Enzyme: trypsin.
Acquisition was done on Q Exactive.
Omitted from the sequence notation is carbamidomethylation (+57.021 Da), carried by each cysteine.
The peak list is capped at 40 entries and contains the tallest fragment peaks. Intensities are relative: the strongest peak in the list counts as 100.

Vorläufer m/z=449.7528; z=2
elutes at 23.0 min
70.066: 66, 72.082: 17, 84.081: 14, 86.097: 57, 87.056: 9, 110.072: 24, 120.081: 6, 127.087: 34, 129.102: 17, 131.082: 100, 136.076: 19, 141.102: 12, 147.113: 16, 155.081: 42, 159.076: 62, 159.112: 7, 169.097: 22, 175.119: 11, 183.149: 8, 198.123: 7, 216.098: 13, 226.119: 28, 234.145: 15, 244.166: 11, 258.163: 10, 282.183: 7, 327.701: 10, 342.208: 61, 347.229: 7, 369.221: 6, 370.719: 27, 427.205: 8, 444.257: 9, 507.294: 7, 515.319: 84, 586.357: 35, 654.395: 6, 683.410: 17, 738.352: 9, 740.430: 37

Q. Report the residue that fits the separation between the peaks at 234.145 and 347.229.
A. The peaks are 113.084 apart, matching leucine or isoleucine (L/I) with residue mass 113.084.

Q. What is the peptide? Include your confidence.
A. SAGPAPAISK
Posterior probability: 99%

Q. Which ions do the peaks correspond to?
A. 147.113: y1, 234.145: y2, 347.229: y3, 515.319: y5, 258.163: y5++, 586.357: y6, 683.410: y7, 342.208: y7++, 740.430: y8, 370.719: y8++, 159.076: b2, 216.098: b3, 129.102: y1-H2O, 131.082: a2, 127.087: int(GP-CO), 141.102: int(PA-CO), 155.081: int(GP), 169.097: int(PA), 226.119: int(AGP), 282.183: int(PAI), 70.066: imm. P, 84.081: imm. K-NH3, 86.097: imm. L/I

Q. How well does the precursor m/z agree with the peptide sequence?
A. Calculation gives m/z 449.7533, hence an error of -1.0 ppm.

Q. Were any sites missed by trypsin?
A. Missed cleavages: none.